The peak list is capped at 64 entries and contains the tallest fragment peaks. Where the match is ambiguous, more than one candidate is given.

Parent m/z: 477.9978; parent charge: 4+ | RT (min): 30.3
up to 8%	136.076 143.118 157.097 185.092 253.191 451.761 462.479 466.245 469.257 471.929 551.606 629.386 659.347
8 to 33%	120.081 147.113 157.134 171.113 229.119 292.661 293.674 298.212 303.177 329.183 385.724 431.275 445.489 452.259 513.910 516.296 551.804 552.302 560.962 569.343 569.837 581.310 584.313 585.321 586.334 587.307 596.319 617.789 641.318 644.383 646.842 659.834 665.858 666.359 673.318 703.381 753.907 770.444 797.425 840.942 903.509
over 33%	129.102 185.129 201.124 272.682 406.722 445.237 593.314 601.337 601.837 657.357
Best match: MPSSTLTC[+57.0215]KPFDLKQR
Probability correct: 0.99
Modified residues: carbamidomethylation on C8
Elemental formula: C82H137N23O25S2
Theoretical neutral mass: 1907.9597 Da
Matched intensity: 35%
Bonds covered: 11 of 15
Neutral mass: 1907.962 Da
Identified fragments: [(303.177, "y2 +QR"), (431.275, "y3 +K"), (272.682, "y4 2+ +L"), (903.509, "y7 +PFD"), (452.259, "y7 2+"), (596.319, "y9 2+ +C[+57.0215]K"), (646.842, "y10 2+ +T"), (703.381, "y11 2+ +L"), (469.257, "y11 3+"), (753.907, "y12 2+ +T"), (797.425, "y13 2+ +S"), (840.942, "y14 2+ +S"), (560.962, "y14 3+"), (593.314, "y15 3+ +P"), (445.237, "y15 4+"), (587.307, "y9-H2O 2+"), (601.337, "int. PFDLK"), (120.081, "F immonium"), (445.489, "y15 4+ 13C")]

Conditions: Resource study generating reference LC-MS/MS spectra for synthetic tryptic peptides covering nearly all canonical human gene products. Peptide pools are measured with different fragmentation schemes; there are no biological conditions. The sample: run type: standard. Fragmentation = HCD. The sample consists of synthetic peptides.